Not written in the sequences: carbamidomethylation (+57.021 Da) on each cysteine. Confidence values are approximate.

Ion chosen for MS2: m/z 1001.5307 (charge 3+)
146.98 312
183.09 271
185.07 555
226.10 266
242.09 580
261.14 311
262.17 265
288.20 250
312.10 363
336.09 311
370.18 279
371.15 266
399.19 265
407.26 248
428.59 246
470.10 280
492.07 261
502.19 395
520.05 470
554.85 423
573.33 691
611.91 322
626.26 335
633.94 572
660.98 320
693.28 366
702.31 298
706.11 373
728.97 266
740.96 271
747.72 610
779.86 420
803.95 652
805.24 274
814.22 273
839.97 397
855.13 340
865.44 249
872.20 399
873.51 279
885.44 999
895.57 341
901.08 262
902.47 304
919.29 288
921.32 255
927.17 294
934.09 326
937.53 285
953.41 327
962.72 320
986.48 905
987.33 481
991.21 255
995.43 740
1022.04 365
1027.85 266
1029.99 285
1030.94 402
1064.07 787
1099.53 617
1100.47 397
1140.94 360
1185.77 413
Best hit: LAGYDLTADCPKDIQEIITALQAIELK (0.99)
Formula: C133H220N32O44S | Theoretical neutral mass: 3001.5682 Da | Precursor error: +0.7 ppm | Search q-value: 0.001 | Protein: SD01637p (Paip1, Q7K581) | Location: 428-454 | Species: Drosophila melanogaster
Matched peaks: {"146.98": "y(1)", "185.07": "b(2)", "242.09": "b(3)", "502.19": "y(4)", "520.05": "b(5)", "573.33": "y(5)", "702.31": "b(13)-NH3^2 or b(13)-H2O^2", "805.24": "b(8)", "885.44": "y(8)", "921.32": "y(24)^3", "986.48": "y(9)", "987.33": "y(9) iso1", "995.43": "p-H2O^3", "1099.53": "y(10) or y(19)^2", "1185.77": "y(21)^2"}

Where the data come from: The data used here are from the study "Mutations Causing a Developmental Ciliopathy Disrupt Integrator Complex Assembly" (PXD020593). Organisms in this study: Drosophila melanogaster and Homo sapiens. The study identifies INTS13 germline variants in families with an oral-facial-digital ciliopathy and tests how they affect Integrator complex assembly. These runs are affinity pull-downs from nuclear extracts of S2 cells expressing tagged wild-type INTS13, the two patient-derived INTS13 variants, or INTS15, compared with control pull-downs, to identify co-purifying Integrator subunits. Sample details: strain: S2. The protease used was trypsin. For these measurements the instrument was Orbitrap Fusion. Fragment masses are of low resolution, good to about 0.5 m/z.